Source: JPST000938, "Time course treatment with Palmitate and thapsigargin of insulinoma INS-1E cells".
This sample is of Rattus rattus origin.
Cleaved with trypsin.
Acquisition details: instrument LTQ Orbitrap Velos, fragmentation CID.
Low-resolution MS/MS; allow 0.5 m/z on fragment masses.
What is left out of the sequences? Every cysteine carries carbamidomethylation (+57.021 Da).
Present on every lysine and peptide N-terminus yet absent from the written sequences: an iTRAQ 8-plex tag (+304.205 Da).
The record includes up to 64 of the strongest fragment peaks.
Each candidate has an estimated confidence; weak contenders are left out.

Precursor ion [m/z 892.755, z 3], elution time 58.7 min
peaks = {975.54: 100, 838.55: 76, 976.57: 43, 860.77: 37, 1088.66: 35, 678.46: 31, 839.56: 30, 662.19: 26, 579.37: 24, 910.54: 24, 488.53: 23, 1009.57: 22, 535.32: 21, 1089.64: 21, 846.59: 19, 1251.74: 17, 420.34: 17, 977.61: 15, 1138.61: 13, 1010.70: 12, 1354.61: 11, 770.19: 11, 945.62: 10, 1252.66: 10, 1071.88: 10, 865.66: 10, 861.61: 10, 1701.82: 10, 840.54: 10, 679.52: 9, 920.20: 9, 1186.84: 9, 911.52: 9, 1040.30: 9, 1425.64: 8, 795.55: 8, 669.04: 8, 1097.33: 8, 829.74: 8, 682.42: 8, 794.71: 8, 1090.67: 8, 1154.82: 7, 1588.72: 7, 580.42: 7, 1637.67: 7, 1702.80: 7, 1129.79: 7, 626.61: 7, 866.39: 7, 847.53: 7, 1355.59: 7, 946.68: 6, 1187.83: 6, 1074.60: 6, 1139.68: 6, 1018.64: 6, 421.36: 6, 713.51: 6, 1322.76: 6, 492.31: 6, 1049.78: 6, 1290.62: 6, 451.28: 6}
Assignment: DDM(ox)LDVETDAYIHCVSAFVR
Conf.: 99%
Mods: oxidation on M3
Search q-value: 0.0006
Residues whose order the peaks leave open: T8-D9, A17-R20
Ion assignments:
  420.34 b1
  488.53 y8 2+
  492.31 y4
  535.32 b2
  579.37 y5
  580.42 y5 isotope
  626.61 y10 2+
  662.19 y11 2+
  678.46 y6
  679.52 y6 isotope
  682.42 b3
  713.51 b10 2+
  770.19 y13 2+
  795.55 b4
  838.55 y7
  839.56 y7 isotope
  910.54 b5
  911.52 b5 isotope
  920.20 b13 2+
  975.54 y8
  976.57 y8 isotope
  1009.57 b6
  1010.70 b6 isotope
  1049.78 b15 2+
  1071.88 y18 2+
  1088.66 y9
  1089.64 y9 isotope
  1138.61 b7
  1139.68 b7 isotope
  1251.74 y10
  1252.66 y10 isotope
  1322.76 y11
  1354.61 b9
  1355.59 b9 isotope
  1425.64 b10
  1588.72 b11
  1701.82 b12
  1702.80 b12 isotope